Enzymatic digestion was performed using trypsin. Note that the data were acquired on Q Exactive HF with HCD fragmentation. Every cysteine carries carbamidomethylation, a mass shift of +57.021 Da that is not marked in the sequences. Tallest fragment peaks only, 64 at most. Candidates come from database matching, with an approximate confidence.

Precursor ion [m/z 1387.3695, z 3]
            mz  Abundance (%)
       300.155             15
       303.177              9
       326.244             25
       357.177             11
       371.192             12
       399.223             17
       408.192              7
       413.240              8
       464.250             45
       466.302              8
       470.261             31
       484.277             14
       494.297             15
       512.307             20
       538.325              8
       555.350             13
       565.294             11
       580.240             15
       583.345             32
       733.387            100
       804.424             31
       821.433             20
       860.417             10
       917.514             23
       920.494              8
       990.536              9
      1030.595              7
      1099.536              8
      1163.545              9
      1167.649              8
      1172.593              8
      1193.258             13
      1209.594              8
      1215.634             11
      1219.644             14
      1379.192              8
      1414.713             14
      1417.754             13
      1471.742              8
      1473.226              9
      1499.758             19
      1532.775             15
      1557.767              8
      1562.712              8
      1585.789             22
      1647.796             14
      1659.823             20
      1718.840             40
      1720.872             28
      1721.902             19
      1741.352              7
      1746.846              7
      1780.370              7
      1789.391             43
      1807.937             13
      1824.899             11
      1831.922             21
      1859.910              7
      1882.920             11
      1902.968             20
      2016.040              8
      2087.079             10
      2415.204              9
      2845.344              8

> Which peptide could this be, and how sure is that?
VLLADAPYFGDGLAENVAEQALAIAN(deam)DYSHILAPATPYGK (secure)

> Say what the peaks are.
300.155 [int. LAD], 326.244 [b3], 357.177 [int. DGLA], 371.192 [int. LADA], 408.192 [int. PYF], 413.240 [int. LLAD], 464.250 [y4], 494.297 [b5-H2O], 512.307 [b5], 555.350 [a6], 565.294 [y5], 580.240 [int. PYFGD], 583.345 [b6], 733.387 [y7], 804.424 [y8], 917.514 [y9], 990.536 [b9], 1030.595 [y10], 1167.649 [y11], 1172.593 [y22^2+], 1379.192 [y26^2+], 1414.713 [y27^2+], 1417.754 [y13], 1499.758 [y29^2+], 1532.775 [b15], 1585.789 [y31^2+], 1647.796 [y15], 1718.840 [y16], 1780.370 [y34-H2O^2+], 1789.391 [y34^2+], 1824.899 [y35^2+], 1831.922 [y17], 1902.968 [y18], 2016.040 [y19], 2087.079 [y20], 2415.204 [y23]

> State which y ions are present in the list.
y4, y5, y7, y8, y9, y10, y11, y13, y15, y16, y17, y18, y19, y20, y22, y23, y26, y27, y29, y31, y34 and y35.

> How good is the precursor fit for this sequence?
Since the calculated m/z is 1387.3669, the error works out to +1.8 ppm.

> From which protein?
Electron transfer flavoprotein subunit alpha (fixB, Q0KDF9), residues 57 to 96.